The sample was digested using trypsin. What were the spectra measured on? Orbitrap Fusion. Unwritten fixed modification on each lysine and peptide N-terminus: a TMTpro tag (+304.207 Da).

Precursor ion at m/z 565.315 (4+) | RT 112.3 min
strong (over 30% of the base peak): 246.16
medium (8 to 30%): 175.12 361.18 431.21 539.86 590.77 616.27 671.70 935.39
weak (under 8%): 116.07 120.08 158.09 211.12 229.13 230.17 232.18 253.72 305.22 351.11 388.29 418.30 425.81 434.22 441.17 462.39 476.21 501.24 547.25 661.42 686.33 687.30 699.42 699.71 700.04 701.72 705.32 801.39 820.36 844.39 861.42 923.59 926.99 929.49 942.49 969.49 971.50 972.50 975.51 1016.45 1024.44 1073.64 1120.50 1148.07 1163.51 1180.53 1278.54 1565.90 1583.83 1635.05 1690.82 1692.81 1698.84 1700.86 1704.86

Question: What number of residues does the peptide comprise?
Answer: 15 residues long.

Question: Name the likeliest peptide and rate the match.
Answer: LKIDFGDSARADDAR, 99%

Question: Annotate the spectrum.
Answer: 120.08: immonium F | 158.09: y(1)-17 | 175.12: y(1) | 229.13: y(2)-17 | 246.16: y(2) | 305.22: cleaved tag | 361.18: y(3) | 418.30: b(1) | 425.81: b(2)^2 | 431.21: y(8)^2 | 476.21: y(4) | 539.86: b(4)^2 | 547.25: y(5) | 590.77: y(11)^2 | 661.42: KID internal | 671.70: b(13)^3 | 686.33: y(6)-17 | 699.42: b(7)^2 | 844.39: y(8)-17 | 861.42: y(8) | 1016.45: y(10)-17 | 1163.51: y(11)-17 | 1180.53: y(11) | 1278.54: y(12)-17

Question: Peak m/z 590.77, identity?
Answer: The peak at m/z 590.77 belongs to y(11)^2, i.e. the last 11 residues (FGDSARADDAR), charge 2+.

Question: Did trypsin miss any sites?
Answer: n = 2; after K2 and R10.

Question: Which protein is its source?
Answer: Guanine nucleotide-binding protein G(i) subunit alpha-1 (Gnai1, B2RSH2), residues 91 to 105.